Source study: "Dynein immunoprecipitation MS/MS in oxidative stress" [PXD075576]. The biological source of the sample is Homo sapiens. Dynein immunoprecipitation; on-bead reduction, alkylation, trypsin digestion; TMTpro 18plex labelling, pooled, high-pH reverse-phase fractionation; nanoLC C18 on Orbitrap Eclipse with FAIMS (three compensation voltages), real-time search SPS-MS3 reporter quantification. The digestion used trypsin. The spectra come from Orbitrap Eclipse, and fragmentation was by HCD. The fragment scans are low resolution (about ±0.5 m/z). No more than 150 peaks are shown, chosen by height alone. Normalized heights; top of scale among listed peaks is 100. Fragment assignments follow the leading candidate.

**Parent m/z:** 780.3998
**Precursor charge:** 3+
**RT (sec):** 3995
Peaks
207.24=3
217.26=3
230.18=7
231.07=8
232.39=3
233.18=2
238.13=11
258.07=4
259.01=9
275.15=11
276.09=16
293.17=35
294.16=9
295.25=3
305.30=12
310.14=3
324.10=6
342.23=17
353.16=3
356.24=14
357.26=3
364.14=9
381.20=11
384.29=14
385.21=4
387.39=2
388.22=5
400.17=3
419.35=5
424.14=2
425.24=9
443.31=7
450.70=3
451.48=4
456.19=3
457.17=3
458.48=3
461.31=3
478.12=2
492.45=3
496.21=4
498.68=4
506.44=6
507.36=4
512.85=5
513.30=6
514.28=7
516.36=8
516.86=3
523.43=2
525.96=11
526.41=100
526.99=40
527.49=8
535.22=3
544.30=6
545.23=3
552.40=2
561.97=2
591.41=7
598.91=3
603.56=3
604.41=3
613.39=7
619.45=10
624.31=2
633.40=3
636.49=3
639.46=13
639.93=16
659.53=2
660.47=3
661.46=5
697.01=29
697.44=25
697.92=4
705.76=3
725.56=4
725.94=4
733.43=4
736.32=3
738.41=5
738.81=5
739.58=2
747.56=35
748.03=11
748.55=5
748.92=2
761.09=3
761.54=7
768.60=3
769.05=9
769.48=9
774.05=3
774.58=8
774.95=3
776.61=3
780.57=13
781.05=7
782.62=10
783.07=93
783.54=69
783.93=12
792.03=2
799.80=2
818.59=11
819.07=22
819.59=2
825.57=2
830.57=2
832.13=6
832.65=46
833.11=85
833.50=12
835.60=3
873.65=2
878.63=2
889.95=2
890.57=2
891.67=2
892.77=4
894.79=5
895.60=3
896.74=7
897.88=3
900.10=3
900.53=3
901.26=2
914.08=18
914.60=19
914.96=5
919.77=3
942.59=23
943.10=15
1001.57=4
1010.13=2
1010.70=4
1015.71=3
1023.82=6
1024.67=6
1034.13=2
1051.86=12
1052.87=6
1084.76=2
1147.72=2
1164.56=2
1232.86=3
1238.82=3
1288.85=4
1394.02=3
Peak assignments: -
Peptide call: unassigned
Measured neutral mass: 2338.178 Da